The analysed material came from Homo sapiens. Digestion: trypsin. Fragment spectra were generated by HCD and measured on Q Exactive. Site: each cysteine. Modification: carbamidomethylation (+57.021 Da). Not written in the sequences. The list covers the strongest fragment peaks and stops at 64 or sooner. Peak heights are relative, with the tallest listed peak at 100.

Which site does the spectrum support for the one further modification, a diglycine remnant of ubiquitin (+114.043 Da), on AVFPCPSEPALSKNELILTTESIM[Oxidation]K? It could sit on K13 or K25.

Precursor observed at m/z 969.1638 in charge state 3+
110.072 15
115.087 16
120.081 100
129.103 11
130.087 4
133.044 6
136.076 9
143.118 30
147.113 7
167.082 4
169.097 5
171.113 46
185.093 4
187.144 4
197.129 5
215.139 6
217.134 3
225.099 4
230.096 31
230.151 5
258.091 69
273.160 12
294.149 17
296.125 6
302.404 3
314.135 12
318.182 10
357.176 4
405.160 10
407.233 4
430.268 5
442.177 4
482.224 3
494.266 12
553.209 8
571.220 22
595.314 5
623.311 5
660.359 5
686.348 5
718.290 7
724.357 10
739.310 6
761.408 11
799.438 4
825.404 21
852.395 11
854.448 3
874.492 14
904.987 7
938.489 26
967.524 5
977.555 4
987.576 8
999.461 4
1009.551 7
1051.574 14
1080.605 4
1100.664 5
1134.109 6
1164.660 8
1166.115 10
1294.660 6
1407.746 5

y2 at 294.149, y7 at 825.404 and y8 at 938.489 will fit K13 but will not fit K25. The modification is on K13: AVFPCPSEPALSK[GG]NELILTTESIM[Oxidation]K.

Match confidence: secure, 99%
Marked peaks: immonium F = 120.081, y1-H2O = 129.103, y1-NH3 = 130.087, immonium C(cam) = 133.044, a2 = 143.118, y1 = 147.113, PS-H2O internal = 167.082, PA internal = 169.097, b2 = 171.113, PS internal = 185.093, LT-CO internal = 187.144, LT-H2O internal = 197.129, LT internal = 215.139, PC-CO internal = 230.096, y2-CH4SO = 230.151, PC internal = 258.091, y2 = 294.149, PSE-H2O internal = 296.125, PSE internal = 314.135, b3 = 318.182, NEL internal = 357.176, FPC internal = 405.160, y3 = 407.233, y4-CH4SO = 430.268, PCPS internal = 442.177, PSEPA internal = 482.224, y4 = 494.266, PCPSE internal = 571.220, PSEPAL internal = 595.314, y5 = 623.311, y6-CH4SO = 660.359, y6 = 724.357, y7-CH4SO = 761.408, y7 = 825.404, y8-CH4SO = 874.492, y8 = 938.489, y17-CH4SO^2+ = 977.555, y9-CH4SO = 987.576, y17^2+ = 1009.551, y9 = 1051.574, y10-CH4SO = 1100.664, y20-CH4SO^2+ = 1134.109, y10 = 1164.660, y20^2+ = 1166.115, y22^2+ = 1294.660, y12 = 1407.746